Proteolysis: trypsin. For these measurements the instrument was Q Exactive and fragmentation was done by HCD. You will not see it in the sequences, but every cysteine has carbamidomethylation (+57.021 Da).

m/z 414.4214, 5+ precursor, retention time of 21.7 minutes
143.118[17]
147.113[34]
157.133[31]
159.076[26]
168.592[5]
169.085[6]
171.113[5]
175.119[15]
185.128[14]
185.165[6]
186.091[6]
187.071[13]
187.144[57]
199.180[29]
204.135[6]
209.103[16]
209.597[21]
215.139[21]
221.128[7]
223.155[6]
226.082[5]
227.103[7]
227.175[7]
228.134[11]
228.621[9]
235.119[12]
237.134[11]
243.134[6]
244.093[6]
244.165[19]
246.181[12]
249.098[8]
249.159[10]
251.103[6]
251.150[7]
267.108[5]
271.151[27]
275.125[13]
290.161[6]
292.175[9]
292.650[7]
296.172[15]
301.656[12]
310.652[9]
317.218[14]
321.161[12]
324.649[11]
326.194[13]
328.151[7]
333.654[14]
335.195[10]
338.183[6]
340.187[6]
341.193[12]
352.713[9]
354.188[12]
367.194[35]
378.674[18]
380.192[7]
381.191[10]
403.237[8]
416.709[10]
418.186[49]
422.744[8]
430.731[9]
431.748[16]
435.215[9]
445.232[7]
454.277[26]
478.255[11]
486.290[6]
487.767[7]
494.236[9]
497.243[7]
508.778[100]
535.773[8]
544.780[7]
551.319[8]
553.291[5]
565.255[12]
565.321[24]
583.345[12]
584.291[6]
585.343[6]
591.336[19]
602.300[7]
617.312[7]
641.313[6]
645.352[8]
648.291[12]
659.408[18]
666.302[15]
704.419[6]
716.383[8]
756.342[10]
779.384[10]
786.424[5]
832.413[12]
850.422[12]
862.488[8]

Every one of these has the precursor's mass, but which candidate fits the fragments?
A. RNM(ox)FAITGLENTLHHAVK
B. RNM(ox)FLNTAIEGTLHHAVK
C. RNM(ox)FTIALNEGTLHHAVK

RNM(ox)FTIALNEGTLHHAVK, candidate C.

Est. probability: 0.99
Fragment matches: [(418.19, "b3"), (147.11, "y1"), (271.15, "b2"), (454.28, "y4"), (209.60, "b3++"), (591.34, "y5"), (431.75, "y8++"), (666.30, "b5"), (296.17, "y5++"), (317.22, "y3"), (333.65, "b5++"), (832.41, "b7-H2O"), (354.19, "b3-CH4SO"), (565.26, "b4"), (850.42, "b7"), (648.29, "b5-H2O"), (246.18, "y2"), (324.65, "b5-H2O++"), (779.38, "b6"), (381.19, "b6-H2O++"), (416.71, "b7-H2O++"), (352.71, "y6++"), (862.49, "y8"), (403.24, "y7++"), (645.35, "y12++"), (422.74, "y8-H2O++"), (544.78, "y10-NH3++"), (602.30, "b5-CH4SO"), (445.23, "int(HHAV)"), (704.42, "y6"), (786.42, "b7-CH4SO"), (553.29, "y10++")]